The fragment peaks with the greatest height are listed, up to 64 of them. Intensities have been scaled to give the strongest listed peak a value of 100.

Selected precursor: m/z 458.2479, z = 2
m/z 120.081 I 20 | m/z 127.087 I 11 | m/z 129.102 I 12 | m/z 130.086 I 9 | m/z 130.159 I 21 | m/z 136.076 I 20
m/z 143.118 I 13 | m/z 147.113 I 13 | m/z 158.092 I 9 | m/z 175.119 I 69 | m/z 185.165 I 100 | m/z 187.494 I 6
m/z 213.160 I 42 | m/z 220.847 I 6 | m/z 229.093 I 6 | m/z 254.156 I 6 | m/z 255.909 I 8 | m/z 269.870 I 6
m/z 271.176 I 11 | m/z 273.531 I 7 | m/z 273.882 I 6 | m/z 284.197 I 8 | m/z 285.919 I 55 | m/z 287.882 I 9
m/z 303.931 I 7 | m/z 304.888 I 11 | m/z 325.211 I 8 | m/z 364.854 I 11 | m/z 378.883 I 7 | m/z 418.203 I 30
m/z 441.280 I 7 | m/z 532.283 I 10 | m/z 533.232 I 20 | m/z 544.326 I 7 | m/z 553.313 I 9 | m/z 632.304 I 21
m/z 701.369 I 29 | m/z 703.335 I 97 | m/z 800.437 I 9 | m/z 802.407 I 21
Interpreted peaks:
* 175.12 = y1 +R
* 418.20 = y3 +NE
* 533.23 = y4 +D
* 632.30 = y5 +V
* 703.34 = y6 +A
* 802.41 = y7 +V
* 213.16 = b2 +IV
* 284.20 = b3 +A
* 158.09 = y1-NH3
* 185.17 = a2
Best hit: IVAVDNER [99%]
Modifications: none
Theoretical neutral mass: 914.4821 Da
Mass error: -1.0 ppm
Intensity explained: 54%
Cleavages seen: 6 of 7
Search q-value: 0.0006
Taxon: Salpingoeca rosetta
Residues the ladder does not order: N6-E7

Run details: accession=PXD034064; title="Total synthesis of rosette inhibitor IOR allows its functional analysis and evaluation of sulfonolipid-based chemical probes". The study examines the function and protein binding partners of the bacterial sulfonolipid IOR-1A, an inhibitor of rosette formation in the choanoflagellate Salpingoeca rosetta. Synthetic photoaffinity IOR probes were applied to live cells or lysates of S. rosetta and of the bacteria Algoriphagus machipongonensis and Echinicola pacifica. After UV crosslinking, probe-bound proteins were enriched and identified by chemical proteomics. Proteins were cut into peptides with trypsin.